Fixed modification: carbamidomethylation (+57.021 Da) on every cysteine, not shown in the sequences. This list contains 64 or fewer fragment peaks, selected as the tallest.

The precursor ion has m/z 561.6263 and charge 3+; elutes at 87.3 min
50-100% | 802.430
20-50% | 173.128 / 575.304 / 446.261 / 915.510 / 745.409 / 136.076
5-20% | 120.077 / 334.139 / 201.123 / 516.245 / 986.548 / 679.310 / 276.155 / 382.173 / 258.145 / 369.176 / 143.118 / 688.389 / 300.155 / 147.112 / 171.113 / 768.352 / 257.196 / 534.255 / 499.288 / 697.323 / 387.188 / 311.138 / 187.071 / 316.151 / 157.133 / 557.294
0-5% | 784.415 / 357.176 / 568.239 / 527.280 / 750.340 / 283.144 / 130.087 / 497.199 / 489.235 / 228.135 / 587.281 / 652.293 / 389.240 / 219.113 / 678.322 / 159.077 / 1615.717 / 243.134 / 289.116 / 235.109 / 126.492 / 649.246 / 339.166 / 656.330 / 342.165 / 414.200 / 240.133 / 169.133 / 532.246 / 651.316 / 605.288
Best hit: SLDAFYALGGLEGLEK (confidence 0.99)
Calculated mass: 1681.8563 Da
Precursor mass error: +0.5 ppm
Matched intensity: 83%
Backbone bonds with an ion: 14 of 15
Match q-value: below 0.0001
Taxon: Sordaria macrospora
Order taken from the database: S1-L2
Annotation: 130.087 is y1-NH3, 136.076 is Y immonium, 143.118 is int. LG-CO, 147.112 is y1, 159.077 is int. DA-CO, 171.113 is int. LG, 173.128 is a2, 187.071 is int. DA, 201.123 is b2, 219.113 is int. AF, 228.135 is int. LGG, 235.109 is int. YA, 243.134 is int. LE, 258.145 is y2-H2O, 276.155 is y2, 283.144 is int. FY-CO, 300.155 is int. LDA, 311.138 is int. FY, 316.151 is b3, 334.139 is int. DAF, 357.176 is int. GGLE, 369.176 is b4-H2O, 387.188 is b4, 389.240 is y3, 446.261 is y4, 516.245 is b5-H2O, 534.255 is b5, 557.294 is y5-H2O, 575.304 is y5, 679.310 is b6-H2O, 688.389 is y6, 697.323 is b6, 745.409 is y7, 750.340 is b7-H2O, 768.352 is b7, 784.415 is y8-H2O, 802.430 is y8, 915.510 is y9, 986.548 is y10

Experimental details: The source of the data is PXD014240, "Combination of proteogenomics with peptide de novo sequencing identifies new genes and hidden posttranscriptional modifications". Species: Sordaria macrospora. Proteolysis: trypsin.